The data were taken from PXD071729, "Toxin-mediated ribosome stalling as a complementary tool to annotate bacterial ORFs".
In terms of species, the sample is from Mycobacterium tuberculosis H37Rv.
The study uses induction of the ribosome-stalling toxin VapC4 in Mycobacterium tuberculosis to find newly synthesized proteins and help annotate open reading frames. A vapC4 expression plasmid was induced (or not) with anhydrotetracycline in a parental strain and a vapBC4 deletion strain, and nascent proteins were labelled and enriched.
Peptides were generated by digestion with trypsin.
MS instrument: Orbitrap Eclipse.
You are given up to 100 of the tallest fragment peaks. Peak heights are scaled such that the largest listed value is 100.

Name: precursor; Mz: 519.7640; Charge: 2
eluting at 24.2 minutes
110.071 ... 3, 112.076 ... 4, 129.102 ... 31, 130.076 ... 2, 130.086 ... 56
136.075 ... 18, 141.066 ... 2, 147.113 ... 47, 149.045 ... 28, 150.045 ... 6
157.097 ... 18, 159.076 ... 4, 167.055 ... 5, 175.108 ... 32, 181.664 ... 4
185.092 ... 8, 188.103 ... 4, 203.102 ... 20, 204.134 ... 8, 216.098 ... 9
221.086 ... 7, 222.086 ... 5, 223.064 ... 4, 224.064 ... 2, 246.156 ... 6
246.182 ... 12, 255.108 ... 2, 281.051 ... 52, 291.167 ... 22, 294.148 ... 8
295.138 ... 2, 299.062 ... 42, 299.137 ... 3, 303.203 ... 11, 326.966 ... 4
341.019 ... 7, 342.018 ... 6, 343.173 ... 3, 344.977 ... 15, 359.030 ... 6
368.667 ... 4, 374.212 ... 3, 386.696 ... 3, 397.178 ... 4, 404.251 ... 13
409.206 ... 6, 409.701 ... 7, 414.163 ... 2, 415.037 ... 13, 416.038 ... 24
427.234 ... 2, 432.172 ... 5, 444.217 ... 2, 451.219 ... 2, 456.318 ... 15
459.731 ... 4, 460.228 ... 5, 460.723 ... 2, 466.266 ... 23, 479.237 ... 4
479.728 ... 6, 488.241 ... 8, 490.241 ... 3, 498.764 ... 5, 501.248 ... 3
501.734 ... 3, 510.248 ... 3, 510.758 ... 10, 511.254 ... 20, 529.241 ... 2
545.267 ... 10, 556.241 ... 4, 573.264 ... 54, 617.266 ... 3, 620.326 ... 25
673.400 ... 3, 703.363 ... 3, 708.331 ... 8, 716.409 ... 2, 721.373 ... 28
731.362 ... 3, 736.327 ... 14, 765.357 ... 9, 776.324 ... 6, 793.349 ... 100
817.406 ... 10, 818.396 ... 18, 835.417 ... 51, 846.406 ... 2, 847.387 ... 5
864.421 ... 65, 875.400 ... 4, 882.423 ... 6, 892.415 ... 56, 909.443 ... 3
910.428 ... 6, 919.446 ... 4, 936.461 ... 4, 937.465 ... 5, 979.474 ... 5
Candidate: RGETEYGVK, probability 0.99
PTMs: none | Chemical formula: C44H71N13O16 | Error: -0.7 ppm | Bonds covered: 7 of 8 | Precursor neutral mass: 1037.513 Da | Order taken from the database: G2-E3
Annotation: 793.349 = b7 | 864.421 = a8 | 130.086 = y1-NH3 | 892.415 = b8 | 573.264 = b5 | 147.113 = y1 | 129.102 = y1-H2O | 466.266 = y4 | 511.254 = precursor-NH3^2 | 157.097 = int GV | 136.075 = immonium Y | 736.327 = b6 | 246.182 = y2 | 303.203 = y3 | 545.267 = a5 | 510.758 = precursor-H2O^2 | 765.357 = a7 | 708.331 = a6 | 776.324 = b7-NH3 | 882.423 = y8 | 397.178 = b7^2 | 368.667 = b6^2 | 556.241 = b5-NH3 | 343.173 = b3 | 444.217 = b4
Probably mixed in: TTNTTDLSGK (2+, m/z 519.26): 203.102 = b2 | 204.134 = y2 | 291.167 = y3 | 404.251 = y4 | 620.326 = y6 | 721.373 = y7 | 835.417 = y8 | 936.461 = y9